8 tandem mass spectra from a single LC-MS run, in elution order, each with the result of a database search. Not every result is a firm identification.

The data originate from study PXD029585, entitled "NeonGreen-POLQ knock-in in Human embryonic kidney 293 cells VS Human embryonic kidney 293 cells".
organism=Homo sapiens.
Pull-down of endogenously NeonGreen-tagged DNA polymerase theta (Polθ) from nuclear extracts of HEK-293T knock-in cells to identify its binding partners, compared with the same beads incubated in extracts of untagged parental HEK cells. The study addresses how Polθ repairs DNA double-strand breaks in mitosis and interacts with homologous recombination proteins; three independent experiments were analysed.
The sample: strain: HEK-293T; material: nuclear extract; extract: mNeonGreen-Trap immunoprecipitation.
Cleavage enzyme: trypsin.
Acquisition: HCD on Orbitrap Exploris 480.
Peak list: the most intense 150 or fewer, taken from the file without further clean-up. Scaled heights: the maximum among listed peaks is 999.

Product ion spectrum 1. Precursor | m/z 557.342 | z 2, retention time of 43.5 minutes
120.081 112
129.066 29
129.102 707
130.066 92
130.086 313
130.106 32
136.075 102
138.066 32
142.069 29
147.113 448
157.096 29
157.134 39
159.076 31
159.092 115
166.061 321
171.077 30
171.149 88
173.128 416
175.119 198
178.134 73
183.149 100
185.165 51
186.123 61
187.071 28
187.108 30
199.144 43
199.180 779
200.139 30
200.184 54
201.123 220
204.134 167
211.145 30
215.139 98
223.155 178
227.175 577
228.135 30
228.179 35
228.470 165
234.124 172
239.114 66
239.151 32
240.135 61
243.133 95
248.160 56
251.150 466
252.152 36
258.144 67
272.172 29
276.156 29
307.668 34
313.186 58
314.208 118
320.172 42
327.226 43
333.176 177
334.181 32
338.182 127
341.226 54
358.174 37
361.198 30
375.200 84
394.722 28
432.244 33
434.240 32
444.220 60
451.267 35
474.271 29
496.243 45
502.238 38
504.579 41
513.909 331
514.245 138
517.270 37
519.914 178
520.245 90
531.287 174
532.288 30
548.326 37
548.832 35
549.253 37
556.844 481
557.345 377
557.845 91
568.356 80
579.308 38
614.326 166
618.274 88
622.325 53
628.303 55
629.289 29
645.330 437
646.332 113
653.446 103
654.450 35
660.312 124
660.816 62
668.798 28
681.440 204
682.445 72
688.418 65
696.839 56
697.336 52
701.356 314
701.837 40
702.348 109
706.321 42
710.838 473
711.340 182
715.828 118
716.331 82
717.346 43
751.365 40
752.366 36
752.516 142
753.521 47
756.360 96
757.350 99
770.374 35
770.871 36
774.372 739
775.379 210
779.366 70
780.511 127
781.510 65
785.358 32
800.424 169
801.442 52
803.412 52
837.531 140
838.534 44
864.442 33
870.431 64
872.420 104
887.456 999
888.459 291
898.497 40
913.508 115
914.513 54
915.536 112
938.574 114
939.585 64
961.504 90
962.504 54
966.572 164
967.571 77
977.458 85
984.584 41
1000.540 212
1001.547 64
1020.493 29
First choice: ALRLNLVGEK selected as M+1
Certainty: 0.80
Measured neutral mass: 1112.669 Da (M+1 peak)
Labelled peaks: 147.113: y(1); 276.156: y(2); 333.176: y(3); 432.244: y(4); 341.226: b(3); 568.356: b(5); 681.440: b(6); 780.511: b(7); 837.531: b(8); 966.572: b(9); 129.102: y(1)-H2O; 130.086: y(1)-NH3; 258.144: y(2)-H2O; 157.134: a(2); 653.446: a(6); 752.516: a(7); 938.574: a(9); 548.326: precursor-NH3^2; 556.844: precursor^2; 130.106: y(1)-H2O M+1; 334.181: y(3) M+1; 548.832: precursor-NH3^2 M+1; 557.345: precursor^2 M+1; 557.845: precursor^2 M+2; 654.450: a(6) M+1; 682.445: b(6) M+1; 753.521: a(7) M+1; 781.510: b(7) M+1; 838.534: b(8) M+1; 939.585: a(9) M+1; 967.571: b(9) M+1

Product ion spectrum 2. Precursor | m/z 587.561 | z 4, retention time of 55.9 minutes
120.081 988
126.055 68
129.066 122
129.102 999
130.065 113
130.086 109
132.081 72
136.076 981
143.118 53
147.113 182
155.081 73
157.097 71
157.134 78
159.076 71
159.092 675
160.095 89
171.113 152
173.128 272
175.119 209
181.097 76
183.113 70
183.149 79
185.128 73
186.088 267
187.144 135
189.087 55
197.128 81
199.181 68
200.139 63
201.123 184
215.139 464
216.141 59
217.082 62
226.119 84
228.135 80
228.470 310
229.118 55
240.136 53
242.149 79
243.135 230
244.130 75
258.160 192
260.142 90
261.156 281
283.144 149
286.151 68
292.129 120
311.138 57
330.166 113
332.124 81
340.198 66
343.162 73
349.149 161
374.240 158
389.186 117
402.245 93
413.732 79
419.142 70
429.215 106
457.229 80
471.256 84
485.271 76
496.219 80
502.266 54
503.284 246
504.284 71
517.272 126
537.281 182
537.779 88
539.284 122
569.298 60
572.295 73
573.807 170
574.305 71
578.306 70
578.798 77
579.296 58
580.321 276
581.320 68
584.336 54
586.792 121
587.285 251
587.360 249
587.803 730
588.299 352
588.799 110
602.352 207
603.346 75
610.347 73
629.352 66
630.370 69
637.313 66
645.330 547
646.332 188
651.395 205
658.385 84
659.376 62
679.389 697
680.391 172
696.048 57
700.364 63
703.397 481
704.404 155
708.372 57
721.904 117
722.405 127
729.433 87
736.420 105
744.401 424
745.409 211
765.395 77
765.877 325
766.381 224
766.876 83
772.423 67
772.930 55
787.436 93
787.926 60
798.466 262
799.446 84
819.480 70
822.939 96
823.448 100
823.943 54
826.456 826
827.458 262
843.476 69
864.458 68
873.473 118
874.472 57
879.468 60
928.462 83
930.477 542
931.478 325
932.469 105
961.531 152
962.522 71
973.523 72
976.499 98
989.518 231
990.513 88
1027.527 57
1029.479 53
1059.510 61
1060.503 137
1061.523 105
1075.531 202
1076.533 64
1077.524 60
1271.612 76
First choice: MKEINSEEVKINDITVEINK selected as M+1
Certainty: 0.95
Elemental formula: C100H172N26O36S | Monoisotopic mass: 2345.2148 Da | Source protein: N-acetyltransferase ESCO1 (ESCO1, Q5FWF5) | Position in protein: 455-474 | Measured neutral mass: 2346.215 Da (M+1 peak)
Labelled peaks: 147.113: y(1); 261.156: y(2); 374.240: y(3); 503.284: y(4); 602.352: y(5); 703.397: y(6); 260.142: b(2); 389.186: b(3); 502.266: b(4); 1060.503: b(9); 708.372: b(12)^2; 765.877: b(13)^2; 129.102: y(1)-H2O; 130.086: y(1)-NH3; 244.130: y(2)-NH3; 485.271: y(4)-H2O; 584.336: y(5)-H2O; 798.466: y(7)-H2O; 504.284: y(4) M+1; 704.404: y(6) M+1; 766.381: b(13)^2 M+1; 766.876: b(13)^2 M+2

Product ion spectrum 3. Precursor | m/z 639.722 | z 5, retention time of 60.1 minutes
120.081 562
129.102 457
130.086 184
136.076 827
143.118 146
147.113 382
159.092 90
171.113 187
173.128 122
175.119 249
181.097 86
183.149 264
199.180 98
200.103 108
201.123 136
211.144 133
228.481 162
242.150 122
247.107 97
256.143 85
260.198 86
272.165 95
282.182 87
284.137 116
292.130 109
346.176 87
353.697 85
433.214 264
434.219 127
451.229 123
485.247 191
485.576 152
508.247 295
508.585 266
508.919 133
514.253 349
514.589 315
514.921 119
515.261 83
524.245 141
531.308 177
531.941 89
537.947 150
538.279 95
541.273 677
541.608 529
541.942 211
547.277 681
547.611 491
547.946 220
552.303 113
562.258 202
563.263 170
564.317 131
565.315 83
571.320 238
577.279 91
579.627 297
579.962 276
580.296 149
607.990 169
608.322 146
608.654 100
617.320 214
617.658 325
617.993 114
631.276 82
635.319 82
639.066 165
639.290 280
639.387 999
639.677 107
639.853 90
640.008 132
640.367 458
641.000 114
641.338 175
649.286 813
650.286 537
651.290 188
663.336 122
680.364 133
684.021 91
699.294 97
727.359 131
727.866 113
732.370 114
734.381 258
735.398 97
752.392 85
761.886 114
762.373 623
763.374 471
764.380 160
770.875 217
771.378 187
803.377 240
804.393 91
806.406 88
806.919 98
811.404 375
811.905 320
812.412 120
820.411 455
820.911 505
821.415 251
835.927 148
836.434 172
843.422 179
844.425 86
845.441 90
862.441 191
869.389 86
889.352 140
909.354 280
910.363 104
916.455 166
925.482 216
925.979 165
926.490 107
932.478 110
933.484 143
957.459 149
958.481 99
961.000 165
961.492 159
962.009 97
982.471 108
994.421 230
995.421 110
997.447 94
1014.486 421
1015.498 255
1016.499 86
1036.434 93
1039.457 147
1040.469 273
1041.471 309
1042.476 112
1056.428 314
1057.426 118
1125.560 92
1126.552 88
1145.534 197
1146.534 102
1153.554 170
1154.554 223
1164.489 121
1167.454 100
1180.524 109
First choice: RFLKGQDEDQVHSVPIAQMGNYQEYLK selected as M+1
Certainty: 0.99
Elemental formula: C141H217N39O44S | Monoisotopic mass: 3192.5662 Da | Source protein: Integrator complex subunit 6 (INTS6, Q9UL03) | Position in protein: 569-595 | Measured neutral mass: 3193.574 Da (M+1 peak)
Labelled peaks: 147.113: y(1); 260.198: y(2); 552.303: y(4); 680.364: y(5); 843.422: y(6); 957.459: y(7); 1014.486: y(8); 1145.534: y(9); 727.359: b(12)^2; 485.247: b(12)^3; 770.875: b(13)^2; 514.253: b(13)^3; 820.411: b(14)^2; 547.277: b(14)^3; 579.627: b(15)^3; 925.482: b(16)^2; 617.320: b(16)^3; 961.000: b(17)^2; 129.102: y(1)-H2O; 130.086: y(1)-NH3; 663.336: y(5)-NH3; 997.447: y(8)-NH3; 762.373: b(13)-NH3^2; 811.404: b(14)-H2O^2; 282.182: int. PIA; 120.081: imm F; 136.076: imm Y; 514.589: b(13)^3 M+1; 514.921: b(13)^3 M+2; 547.611: b(14)^3 M+1; 547.946: b(14)^3 M+2; 579.962: b(15)^3 M+1; 580.296: b(15)^3 M+2; 617.658: b(16)^3 M+1; 617.993: b(16)^3 M+2; 727.866: b(12)^2 M+1; 771.378: b(13)^2 M+1; 811.905: b(14)-H2O^2 M+1; 812.412: b(14)-H2O^2 M+2; 820.911: b(14)^2 M+1; 821.415: b(14)^2 M+2; 844.425: y(6) M+1; 925.979: b(16)^2 M+1; 1015.498: y(8) M+1; 1016.499: y(8) M+2; 1146.534: y(9) M+1

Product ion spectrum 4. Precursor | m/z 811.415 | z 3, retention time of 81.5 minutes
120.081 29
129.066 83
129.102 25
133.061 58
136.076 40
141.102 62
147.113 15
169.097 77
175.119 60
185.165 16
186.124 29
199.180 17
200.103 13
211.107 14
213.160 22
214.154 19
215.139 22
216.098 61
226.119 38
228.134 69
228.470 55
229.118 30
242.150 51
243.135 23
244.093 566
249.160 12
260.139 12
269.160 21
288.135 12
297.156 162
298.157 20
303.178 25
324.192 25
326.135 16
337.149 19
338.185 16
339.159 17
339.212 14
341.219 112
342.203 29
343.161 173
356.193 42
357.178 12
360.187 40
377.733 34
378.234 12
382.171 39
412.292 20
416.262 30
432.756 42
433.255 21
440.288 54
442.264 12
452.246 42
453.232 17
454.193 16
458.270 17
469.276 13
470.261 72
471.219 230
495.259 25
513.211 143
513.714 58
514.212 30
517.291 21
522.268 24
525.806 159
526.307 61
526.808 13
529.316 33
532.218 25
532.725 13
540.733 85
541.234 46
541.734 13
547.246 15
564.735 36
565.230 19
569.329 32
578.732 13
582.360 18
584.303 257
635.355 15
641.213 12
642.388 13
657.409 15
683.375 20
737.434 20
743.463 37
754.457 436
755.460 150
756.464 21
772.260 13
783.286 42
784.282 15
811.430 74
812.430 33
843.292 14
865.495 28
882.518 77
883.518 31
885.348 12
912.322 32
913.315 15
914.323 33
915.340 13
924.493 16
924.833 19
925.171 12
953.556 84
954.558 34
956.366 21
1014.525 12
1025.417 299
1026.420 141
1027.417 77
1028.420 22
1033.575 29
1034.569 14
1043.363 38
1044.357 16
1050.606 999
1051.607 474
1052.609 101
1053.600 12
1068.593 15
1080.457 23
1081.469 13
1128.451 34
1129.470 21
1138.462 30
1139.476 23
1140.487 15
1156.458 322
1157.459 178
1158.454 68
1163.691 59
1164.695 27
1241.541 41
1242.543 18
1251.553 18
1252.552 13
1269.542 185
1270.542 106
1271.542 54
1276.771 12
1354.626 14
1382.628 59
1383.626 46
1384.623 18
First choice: IEAAHCLACD[-18.0106]M[+15.9949]LIPAQPQLLQR
Certainty: 0.80
Measured neutral mass: 2431.223 Da
Labelled peaks: 175.119: y(1); 303.178: y(2); 416.262: y(3); 657.409: y(5); 754.457: y(6); 377.733: y(6)^2; 882.518: y(7); 953.556: y(8); 1050.606: y(9); 525.806: y(9)^2; 1163.691: y(10); 1276.771: y(11); 243.135: b(2); 522.268: b(5); 1156.458: b(11); 578.732: b(11)^2; 1269.542: b(12); 1382.628: b(13); 737.434: y(6)-NH3; 865.495: y(7)-NH3; 1033.575: y(9)-NH3; 517.291: y(9)-NH3^2; 215.139: a(2); 1241.541: a(12); 1354.626: a(13); 141.102: int. PA-CO; 169.097: int. PA; 200.103: int. AQ; 214.154: int. QL-CO; 226.119: int. QP; 242.150: int. QL; 297.156: int. PAQ; 635.355: int. PAQPQL; 298.157: int. PAQ M+1; 378.234: y(6)^2 M+1; 526.307: y(9)^2 M+1; 526.808: y(9)^2 M+2; 755.460: y(6) M+1; 756.464: y(6) M+2; 883.518: y(7) M+1; 954.558: y(8) M+1; 1051.607: y(9) M+1; 1052.609: y(9) M+2; 1157.459: b(11) M+1; 1158.454: b(11) M+2; 1164.695: y(10) M+1; 1242.543: a(12) M+1; 1270.542: b(12) M+1; 1271.542: b(12) M+2; 1383.626: b(13) M+1; 1384.623: b(13) M+2

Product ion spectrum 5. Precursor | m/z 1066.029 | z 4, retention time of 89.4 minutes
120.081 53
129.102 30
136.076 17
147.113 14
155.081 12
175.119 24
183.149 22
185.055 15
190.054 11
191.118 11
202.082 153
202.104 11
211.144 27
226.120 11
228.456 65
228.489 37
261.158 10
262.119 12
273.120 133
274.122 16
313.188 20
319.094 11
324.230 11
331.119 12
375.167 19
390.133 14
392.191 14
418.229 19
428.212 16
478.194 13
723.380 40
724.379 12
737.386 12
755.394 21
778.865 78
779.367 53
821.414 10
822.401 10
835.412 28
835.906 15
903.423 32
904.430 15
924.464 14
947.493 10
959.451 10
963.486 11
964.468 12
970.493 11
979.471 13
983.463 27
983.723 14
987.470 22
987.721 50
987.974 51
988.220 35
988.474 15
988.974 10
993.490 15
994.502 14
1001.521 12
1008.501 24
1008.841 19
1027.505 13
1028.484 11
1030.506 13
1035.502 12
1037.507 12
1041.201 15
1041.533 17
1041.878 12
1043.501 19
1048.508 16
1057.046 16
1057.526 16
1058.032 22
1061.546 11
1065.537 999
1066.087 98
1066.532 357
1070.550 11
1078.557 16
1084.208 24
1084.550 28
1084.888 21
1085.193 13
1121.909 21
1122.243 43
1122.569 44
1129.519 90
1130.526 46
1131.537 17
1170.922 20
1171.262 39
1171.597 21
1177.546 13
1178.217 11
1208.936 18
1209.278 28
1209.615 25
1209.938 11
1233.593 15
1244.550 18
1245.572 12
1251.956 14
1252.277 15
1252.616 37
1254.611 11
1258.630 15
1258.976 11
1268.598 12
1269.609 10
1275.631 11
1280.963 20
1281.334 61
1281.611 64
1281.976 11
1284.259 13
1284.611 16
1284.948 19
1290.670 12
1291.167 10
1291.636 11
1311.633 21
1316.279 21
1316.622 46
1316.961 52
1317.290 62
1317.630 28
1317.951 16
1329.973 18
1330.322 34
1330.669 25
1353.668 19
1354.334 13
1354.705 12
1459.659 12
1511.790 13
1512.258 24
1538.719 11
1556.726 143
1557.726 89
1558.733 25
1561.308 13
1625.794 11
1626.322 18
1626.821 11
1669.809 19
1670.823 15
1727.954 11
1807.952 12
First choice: SNAFSENFLEVSAEIARENVQGVVIPSKDPEPLEENCAK selected as M+1
Certainty: 0.65
Also possible: SNAFSENFLEVSAEIARENVQ[+0.9840]GVVIPSKDPEPLEENCAK - 0.10; SNAFSENFLEVSAEIAREN[+0.9840]VQGVVIPSKDPEPLEENCAK - 0.10
A deamidated peptide is hard to tell from a heavier isotope of the unmodified one.
Source protein: Protein phosphatase 1D (PPM1D, O15297) | Position in protein: 442-480 | Measured neutral mass: 4260.087 Da (M+1 peak)
Labelled peaks (best match): 147.113: y(1); 903.423: y(8); 1129.519: y(10); 1244.550: y(11); 1459.659: y(13); 1556.726: y(14); 778.865: y(14)^2; 1669.809: y(15); 835.412: y(15)^2; 1561.308: y(29)^2; 1041.201: y(29)^3; 1625.794: y(30)^2; 1084.208: y(30)^3; 1121.909: y(31)^3; 1170.922: y(32)^3; 1208.936: y(33)^3; 1251.956: y(34)^3; 1280.963: y(35)^3; 1329.973: y(36)^3; 1353.668: y(37)^3; 202.082: b(2); 273.120: b(3); 129.102: y(1)-H2O; 1538.719: y(14)-H2O; 185.055: b(2)-NH3; 183.149: int. IP-CO; 211.144: int. IP; 261.158: int. FL; 262.119: int. NF; 313.188: int. PSK; 428.212: int. PSKD; 478.194: int. FSEN; 120.081: imm F; 274.122: b(3) M+1; 779.367: y(14)^2 M+1; 904.430: y(8) M+1; 1041.533: y(29)^3 M+1; 1084.550: y(30)^3 M+1; 1084.888: y(30)^3 M+2; 1122.243: y(31)^3 M+1; 1122.569: y(31)^3 M+2; 1130.526: y(10) M+1; 1131.537: y(10) M+2; 1171.262: y(32)^3 M+1; 1171.597: y(32)^3 M+2; 1209.278: y(33)^3 M+1; 1209.615: y(33)^3 M+2; 1557.726: y(14) M+1; 1558.733: y(14) M+2; 1670.823: y(15) M+1

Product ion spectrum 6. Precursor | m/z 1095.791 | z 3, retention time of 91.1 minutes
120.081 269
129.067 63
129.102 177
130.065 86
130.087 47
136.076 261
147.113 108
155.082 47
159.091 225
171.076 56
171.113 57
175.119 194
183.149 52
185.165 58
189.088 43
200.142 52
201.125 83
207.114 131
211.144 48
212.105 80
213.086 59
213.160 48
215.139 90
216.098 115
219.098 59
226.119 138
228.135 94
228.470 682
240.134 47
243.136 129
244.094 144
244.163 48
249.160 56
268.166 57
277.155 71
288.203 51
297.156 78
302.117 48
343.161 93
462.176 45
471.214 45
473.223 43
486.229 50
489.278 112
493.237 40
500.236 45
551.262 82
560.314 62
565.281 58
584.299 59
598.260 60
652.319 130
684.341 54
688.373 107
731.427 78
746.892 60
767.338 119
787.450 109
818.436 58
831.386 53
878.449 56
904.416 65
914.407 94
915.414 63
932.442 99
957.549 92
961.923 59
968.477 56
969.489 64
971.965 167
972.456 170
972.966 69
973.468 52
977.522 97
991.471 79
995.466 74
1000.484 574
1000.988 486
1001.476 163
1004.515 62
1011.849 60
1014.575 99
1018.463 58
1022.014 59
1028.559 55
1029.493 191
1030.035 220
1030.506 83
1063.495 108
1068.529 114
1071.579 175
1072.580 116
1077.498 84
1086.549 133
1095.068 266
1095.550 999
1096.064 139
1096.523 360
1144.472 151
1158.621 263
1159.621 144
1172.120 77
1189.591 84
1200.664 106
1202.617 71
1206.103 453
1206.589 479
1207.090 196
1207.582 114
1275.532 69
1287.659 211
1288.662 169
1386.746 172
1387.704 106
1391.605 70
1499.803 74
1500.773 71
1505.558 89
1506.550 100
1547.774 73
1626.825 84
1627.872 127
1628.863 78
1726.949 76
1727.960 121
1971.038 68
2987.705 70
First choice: LEFSSSPDSLSTINDWDDMDDFDTSETSK selected as M+1
Certainty: 0.85
Elemental formula: C138H202N32O59S | Monoisotopic mass: 3283.3511 Da | Source protein: RecQ-like DNA helicase BLM (BLM, P54132) | Position in protein: 139-167 | Measured neutral mass: 3284.351 Da (M+1 peak)
Labelled peaks: 147.113: y(1); 551.262: y(5); 652.319: y(6); 767.338: y(7); 914.407: y(8); 1144.472: y(10); 1505.558: y(13); 243.136: b(2); 1063.495: b(10); 129.102: y(1)-H2O; 130.087: y(1)-NH3; 215.139: a(2); 120.081: imm F; 159.091: imm W; 915.414: y(8) M+1; 1506.550: y(13) M+1

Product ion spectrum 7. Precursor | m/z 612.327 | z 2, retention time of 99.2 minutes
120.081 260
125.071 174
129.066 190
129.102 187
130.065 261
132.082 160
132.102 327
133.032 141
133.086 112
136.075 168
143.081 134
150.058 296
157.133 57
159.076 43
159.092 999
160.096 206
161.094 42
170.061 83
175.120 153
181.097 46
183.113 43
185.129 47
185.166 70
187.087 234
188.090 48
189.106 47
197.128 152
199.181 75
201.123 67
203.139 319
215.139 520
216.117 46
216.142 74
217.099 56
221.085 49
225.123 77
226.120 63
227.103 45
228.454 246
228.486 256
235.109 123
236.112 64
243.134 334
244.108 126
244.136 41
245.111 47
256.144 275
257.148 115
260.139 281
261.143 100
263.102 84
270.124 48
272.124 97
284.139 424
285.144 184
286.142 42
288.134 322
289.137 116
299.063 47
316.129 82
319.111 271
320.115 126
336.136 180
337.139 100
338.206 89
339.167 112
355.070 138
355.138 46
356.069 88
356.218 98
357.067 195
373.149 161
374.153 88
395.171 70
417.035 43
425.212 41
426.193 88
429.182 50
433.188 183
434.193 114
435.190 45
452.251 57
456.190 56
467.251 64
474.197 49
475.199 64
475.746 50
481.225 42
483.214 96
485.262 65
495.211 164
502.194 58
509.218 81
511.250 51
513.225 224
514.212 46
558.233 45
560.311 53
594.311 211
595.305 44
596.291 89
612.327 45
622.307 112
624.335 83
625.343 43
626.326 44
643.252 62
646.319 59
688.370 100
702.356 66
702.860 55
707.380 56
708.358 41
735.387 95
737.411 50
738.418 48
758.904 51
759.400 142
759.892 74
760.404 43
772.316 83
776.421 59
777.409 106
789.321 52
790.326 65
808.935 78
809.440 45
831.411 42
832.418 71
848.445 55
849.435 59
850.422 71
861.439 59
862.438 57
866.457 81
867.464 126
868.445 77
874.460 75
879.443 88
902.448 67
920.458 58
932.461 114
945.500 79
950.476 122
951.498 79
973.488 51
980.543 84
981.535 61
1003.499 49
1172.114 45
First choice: ELIEIISGAAAL + an aluminium ion in place of three protons (+23.958 Da) (site open)
Certainty: 0.90
Source protein: ATP synthase F(1) complex subunit gamma, mitochondrial (ATP5F1C, P36542) | Position in protein: 286-297 | Measured neutral mass: 1222.639 Da
Labelled peaks: 132.102: y(1); 203.139: y(2); 243.134: b(2); 356.218: b(3); 509.218: b(4); 622.307: b(5); 735.387: b(6); 879.443: b(8); 950.476: b(9); 185.129: y(2)-H2O; 850.422: y(9)-H2O; 225.123: b(2)-H2O; 338.206: b(3)-H2O; 932.461: b(9)-H2O; 1003.499: b(10)-H2O; 215.139: a(2); 481.225: a(4); 594.311: a(5); 612.327: precursor^2; 216.142: a(2) M+1; 244.136: b(2) M+1

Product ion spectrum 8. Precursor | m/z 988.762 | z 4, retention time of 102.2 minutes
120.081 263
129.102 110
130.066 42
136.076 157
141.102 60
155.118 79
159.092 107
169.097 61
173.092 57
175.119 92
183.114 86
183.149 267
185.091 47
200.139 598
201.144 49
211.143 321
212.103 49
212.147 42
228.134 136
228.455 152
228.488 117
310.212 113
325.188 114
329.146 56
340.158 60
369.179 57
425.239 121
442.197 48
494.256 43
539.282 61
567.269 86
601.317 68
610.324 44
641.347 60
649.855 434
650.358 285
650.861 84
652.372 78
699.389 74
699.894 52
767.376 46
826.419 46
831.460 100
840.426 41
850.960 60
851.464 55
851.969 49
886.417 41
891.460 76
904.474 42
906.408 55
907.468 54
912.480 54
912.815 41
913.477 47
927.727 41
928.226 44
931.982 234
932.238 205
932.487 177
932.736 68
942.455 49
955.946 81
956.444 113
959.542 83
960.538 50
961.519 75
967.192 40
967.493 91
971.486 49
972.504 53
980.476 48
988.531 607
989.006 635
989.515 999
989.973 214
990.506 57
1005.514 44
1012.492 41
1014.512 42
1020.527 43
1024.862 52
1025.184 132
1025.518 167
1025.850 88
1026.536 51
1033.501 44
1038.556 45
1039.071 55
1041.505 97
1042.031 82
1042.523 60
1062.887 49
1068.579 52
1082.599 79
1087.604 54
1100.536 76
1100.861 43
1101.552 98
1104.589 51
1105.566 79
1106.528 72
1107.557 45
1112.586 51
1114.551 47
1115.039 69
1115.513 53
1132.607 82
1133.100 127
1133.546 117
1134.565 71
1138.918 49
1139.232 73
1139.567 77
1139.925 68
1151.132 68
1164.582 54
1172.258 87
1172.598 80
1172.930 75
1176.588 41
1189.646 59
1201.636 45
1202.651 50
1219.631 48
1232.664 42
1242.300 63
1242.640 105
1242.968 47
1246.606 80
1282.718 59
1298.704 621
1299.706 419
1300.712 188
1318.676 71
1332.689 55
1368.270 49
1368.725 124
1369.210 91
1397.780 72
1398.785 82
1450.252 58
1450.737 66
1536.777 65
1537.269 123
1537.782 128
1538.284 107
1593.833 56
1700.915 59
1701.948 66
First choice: NLPLVDNICAYANSYHSYVIGFVVPNQKELTELAR selected as M+1
Certainty: 0.90
Elemental formula: C179H276N46O53S | Monoisotopic mass: 3950.0037 Da | Source protein: Fatty acid CoA ligase Acsl3 (ACSL3, O95573) | Position in protein: 603-637 | Measured neutral mass: 3951.019 Da (M+1 peak)
Labelled peaks: 175.119: y(1); 831.460: y(7); 959.542: y(8); 1087.604: y(9); 1201.636: y(10); 1298.704: y(11); 649.855: y(11)^2; 1397.780: y(12); 699.389: y(12)^2; 1700.915: y(15); 850.960: y(15)^2; 1038.556: y(18)^2; 1332.689: y(23)^2; 912.480: y(24)^3; 990.506: y(26)^3; 1536.777: y(27)^2; 1024.862: y(27)^3; 1100.536: y(29)^3; 1138.918: y(30)^3; 228.134: b(2); 325.188: b(3); 652.372: b(6); 641.347: y(11)-NH3^2; 886.417: b(16)-NH3^2; 200.139: a(2); 310.212: int. PLV; 329.146: int. VDN; 340.158: int. PNQ; 425.239: int. PLVD; 539.282: int. PLVDN; 120.081: imm F; 136.076: imm Y; 201.144: a(2) M+1; 650.358: y(11)^2 M+1; 650.861: y(11)^2 M+2; 699.894: y(12)^2 M+1; 851.464: y(15)^2 M+1; 851.969: y(15)^2 M+2; 912.815: y(24)^3 M+1; 960.538: y(8) M+1; 1299.706: y(11) M+1; 1300.712: y(11) M+2; 1398.785: y(12) M+1; 1537.269: y(27)^2 M+1; 1537.782: y(27)^2 M+2; 1538.284: y(27)^2 M+3